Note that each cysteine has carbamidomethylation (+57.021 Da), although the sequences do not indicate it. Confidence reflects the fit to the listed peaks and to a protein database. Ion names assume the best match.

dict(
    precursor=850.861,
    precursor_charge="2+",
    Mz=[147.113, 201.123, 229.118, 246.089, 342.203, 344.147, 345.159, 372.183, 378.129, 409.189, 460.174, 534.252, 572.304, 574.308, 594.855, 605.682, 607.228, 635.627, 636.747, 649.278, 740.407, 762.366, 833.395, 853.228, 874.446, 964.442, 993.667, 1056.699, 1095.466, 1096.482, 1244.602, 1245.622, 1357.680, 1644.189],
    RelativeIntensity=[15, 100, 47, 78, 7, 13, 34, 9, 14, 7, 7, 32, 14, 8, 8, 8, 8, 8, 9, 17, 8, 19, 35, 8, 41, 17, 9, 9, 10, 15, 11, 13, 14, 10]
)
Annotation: 147.11 -> y1, 201.12 -> a2, 229.12 -> b2, 344.15 -> b3, 372.18 -> y3-H2O, 378.13 -> int(DDF), 534.25 -> y5, 649.28 -> y6, 762.37 -> y7, 833.40 -> y8, 964.44 -> y9
Assignment: DIDDFMMALDGSENK, 99%
Mods: none
Chemical formula: C70H109N17O28S2
Calculated monoisotopic mass: 1699.7069 Da
Bonds covered: 8 of 14
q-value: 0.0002
Organism: Caenorhabditis elegans
Measured neutral mass: 1699.707 Da

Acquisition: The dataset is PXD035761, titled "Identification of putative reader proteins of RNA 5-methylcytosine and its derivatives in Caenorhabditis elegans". The material is from Caenorhabditis elegans. Sample details: material: whole worm lysate, RNA bait pulldown; time: gravid adult; medium: NGM plates with E. coli HB101. For digestion, trypsin was used. Tandem mass spectra were obtained on Q Exactive. Note that fragments of known charge are reported as if singly charged.